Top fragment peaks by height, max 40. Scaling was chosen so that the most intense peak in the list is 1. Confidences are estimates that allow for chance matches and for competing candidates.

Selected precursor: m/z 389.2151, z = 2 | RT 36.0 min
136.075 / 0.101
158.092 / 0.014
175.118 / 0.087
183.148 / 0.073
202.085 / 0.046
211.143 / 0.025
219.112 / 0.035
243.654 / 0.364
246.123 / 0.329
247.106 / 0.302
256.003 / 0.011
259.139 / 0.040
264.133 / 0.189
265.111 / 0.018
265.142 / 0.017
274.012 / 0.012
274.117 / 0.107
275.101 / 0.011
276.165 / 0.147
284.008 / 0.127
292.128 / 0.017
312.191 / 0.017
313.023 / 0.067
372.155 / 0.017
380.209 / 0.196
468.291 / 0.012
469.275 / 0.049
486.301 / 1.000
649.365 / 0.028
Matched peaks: 175.118 (y1 +R) | 276.165 (y2 +T) | 486.301 (y4 +PI) | 243.654 (y4(2+)) | 649.365 (y5 +Y) | 292.128 (b2 +QY) | 158.092 (y1-NH3) | 259.139 (y2-NH3) | 468.291 (y4-H2O) | 469.275 (y4-NH3) | 274.117 (b2-H2O) | 275.101 (b2-NH3) | 372.155 (b3-NH3) | 264.133 (a2) | 380.209 (prec-H2O(2+)) | 183.148 (int PI-CO) | 211.143 (int PI) | 312.191 (int PIT) | 136.075 (imm(Y))
Peptide call: QYPITR (probable, 95%)
Modifications: none | Formula: C35H56N10O10 | Monoisotopic mass: 776.4181 Da | Mass error: -3.1 ppm | Matched intensity: 72% | Backbone bonds with an ion: 4 of 5 | Protein match: Interleukin-1 receptor type 1 (IL1R1, P14778) | Protein's organism: Homo sapiens | Observed mass: 776.416 Da | Residues whose order the peaks leave open: P3-I4

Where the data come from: The analysed material came from Homo sapiens. The proteins underwent trypsin digestion. Fragmentation by HCD.